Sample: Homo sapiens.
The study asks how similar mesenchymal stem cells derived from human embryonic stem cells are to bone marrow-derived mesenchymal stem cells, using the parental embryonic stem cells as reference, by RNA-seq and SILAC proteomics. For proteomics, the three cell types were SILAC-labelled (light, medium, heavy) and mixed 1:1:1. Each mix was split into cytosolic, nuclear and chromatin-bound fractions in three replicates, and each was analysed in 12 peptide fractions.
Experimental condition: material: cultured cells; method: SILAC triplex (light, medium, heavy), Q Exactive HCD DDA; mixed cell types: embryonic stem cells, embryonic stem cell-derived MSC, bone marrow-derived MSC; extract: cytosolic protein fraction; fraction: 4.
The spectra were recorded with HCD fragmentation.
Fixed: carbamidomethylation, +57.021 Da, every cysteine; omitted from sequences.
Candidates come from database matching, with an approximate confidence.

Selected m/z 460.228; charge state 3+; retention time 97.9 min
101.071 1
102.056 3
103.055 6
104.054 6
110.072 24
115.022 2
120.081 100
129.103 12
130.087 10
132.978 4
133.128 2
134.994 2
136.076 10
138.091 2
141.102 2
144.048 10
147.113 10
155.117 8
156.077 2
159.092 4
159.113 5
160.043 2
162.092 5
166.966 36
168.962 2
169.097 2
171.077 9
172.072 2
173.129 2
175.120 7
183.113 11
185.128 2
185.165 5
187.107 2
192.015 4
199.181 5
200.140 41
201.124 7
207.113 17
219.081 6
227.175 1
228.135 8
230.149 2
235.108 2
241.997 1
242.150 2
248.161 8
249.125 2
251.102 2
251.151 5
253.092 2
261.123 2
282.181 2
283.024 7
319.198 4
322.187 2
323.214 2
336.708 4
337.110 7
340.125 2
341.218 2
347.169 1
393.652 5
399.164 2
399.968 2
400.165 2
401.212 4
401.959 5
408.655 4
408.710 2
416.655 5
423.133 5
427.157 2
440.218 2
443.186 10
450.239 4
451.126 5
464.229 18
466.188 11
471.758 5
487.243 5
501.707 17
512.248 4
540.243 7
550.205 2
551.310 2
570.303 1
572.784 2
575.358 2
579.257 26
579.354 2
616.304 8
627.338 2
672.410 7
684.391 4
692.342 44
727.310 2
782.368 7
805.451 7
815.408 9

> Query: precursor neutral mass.
1377.662 Da, from (m/z − 1.00728) × 3.

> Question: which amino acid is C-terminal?
K, that is, lysine.

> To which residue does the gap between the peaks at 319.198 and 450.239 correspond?
Difference 131.041, in line with methionine (M) (residue mass 131.040).

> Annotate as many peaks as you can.
y1 147.113 | y2 248.161 | y3 319.198 | y4 450.239 | y7 805.451 | y8²⁺ 471.758 | y10²⁺ 572.784 | y11²⁺ 616.304 | b2 235.108 | y1-H2O 129.103 | y1-NH3 130.087 | y2-H2O 230.149 | a2 207.113 | int(SDH) 340.125 | int(SSDH) 427.157 | E immonium 102.056 | M immonium 104.054 | H immonium 110.072 | F immonium 120.081

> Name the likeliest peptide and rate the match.
FSSDHLIEMATK 0.99